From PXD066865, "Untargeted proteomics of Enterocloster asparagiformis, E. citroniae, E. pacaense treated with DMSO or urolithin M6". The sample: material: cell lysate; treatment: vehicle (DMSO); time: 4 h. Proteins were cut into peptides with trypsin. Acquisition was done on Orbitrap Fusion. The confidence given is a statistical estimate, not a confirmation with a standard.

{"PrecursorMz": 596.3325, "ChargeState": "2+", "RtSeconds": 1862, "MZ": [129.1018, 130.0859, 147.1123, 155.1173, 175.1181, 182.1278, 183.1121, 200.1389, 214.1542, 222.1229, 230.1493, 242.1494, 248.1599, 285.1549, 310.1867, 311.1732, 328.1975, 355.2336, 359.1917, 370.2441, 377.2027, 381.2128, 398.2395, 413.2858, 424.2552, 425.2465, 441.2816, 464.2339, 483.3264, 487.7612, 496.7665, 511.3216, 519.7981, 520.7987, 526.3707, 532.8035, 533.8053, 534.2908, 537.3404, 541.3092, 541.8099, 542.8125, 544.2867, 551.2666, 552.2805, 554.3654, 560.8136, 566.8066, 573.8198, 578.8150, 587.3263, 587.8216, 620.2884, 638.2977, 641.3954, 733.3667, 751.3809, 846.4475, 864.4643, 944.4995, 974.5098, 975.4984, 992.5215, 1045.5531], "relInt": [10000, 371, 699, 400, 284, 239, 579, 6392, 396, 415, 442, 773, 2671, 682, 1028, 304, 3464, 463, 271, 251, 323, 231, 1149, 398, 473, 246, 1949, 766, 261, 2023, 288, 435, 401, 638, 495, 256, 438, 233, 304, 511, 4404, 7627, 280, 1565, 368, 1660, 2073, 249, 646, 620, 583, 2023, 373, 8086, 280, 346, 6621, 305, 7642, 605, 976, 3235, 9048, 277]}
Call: AKQLISSSETK
ID confidence: confident, 99%
Lower-ranked matches: none in contention
Mods: none
Monoisotopic mass: 1190.6507 Da
Bonds covered: 10 of 10
Precursor neutral mass: 1190.650 Da
Assignments:
129.1018	y(1)-H2O
992.5215	y(9)
638.2977	y(6)
864.4643	y(8)
751.3809	y(7)
200.1389	b(2)
328.1975	b(3)
975.4984	y(9)-NH3
248.1599	y(2)
560.8136	y(10)²⁺
487.7612	y(9)-H2O²⁺
587.8216	p-NH3²⁺
441.2816	b(4)
554.3654	b(5)
551.2666	y(5)
310.1867	b(3)-H2O
974.5098	y(9)-H2O
242.1494	int QL
464.2339	y(4)
147.1123	y(1)
944.4995	b(9)
587.3263	p-H2O²⁺
183.1121	b(2)-NH3
526.3707	a(5)
424.2552	b(4)-NH3
355.2336	int QLI
230.1493	y(2)-H2O
413.2858	a(4)
214.1542	int QL-CO
620.2884	y(6)-H2O
130.0859	y(1)-NH3
733.3667	y(7)-H2O
377.2027	y(3)
846.4475	y(8)-H2O
311.1732	b(3)-NH3
537.3404	b(5)-NH3
496.7665	y(9)²⁺
641.3954	b(6)
1045.5531	b(10)
359.1917	y(3)-H2O
483.3264	int KQLI
370.2441	int KQL
182.1278	b(2)-H2O